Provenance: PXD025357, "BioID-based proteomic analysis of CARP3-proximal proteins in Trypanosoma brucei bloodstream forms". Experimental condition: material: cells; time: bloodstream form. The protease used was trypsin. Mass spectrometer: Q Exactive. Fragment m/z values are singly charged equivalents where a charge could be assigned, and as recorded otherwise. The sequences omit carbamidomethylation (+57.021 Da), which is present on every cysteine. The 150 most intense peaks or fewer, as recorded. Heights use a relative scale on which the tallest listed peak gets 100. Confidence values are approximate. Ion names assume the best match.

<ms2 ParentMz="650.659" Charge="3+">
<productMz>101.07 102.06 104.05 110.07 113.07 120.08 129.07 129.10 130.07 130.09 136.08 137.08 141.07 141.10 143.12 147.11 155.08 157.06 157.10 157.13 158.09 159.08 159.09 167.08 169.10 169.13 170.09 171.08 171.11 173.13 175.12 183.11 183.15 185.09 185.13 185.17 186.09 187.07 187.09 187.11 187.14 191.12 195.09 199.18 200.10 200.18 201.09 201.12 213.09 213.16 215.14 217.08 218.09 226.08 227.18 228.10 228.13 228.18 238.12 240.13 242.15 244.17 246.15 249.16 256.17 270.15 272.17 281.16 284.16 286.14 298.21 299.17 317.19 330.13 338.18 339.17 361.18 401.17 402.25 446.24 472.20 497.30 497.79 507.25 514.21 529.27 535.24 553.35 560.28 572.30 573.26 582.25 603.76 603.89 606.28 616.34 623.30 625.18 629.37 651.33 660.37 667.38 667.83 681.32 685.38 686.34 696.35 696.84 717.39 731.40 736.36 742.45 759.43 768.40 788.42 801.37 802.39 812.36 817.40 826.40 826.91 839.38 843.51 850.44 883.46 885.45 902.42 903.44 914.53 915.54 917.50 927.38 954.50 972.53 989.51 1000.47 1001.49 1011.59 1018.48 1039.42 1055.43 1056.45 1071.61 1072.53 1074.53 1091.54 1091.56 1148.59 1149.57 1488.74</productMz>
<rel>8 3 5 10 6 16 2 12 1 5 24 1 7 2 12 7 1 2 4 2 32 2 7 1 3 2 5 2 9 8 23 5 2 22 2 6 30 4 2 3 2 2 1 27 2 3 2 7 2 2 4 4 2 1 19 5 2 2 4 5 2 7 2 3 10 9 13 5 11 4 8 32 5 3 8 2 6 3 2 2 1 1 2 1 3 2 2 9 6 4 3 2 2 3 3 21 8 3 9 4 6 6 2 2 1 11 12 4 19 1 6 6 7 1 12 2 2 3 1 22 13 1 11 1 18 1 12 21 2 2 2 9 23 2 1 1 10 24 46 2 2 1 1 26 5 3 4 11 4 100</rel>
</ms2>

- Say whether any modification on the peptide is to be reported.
  No, none to report.

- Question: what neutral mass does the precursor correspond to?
  First m/z − 1.00728, then × 3: 1948.955 Da.

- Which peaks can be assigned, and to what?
  102.06 imm E, 110.07 imm H, 136.08 imm Y, 137.08 imm Y isotope, 158.09 a2, 159.09 imm W, 175.12 y1, 186.09 b2, 187.09 b2 isotope, 272.17 y2, 281.16 b3-H2O, 299.17 b3, 535.24 int PGWGH, 553.35 y5, 606.28 int PGWGHA, 667.38 y6, 667.83 y12 2+, 696.35 y13 2+, 736.36 y14-NH3 2+, 802.39 b7, 817.40 y15-H2O 2+, 826.40 y15 2+, 883.46 y8, 954.50 y9, 1074.53 y10-NH3, 1091.56 y10, 1148.59 y11, 1488.74 y14

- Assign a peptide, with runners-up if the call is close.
  NAIYPGWGHASENPALPR [very high]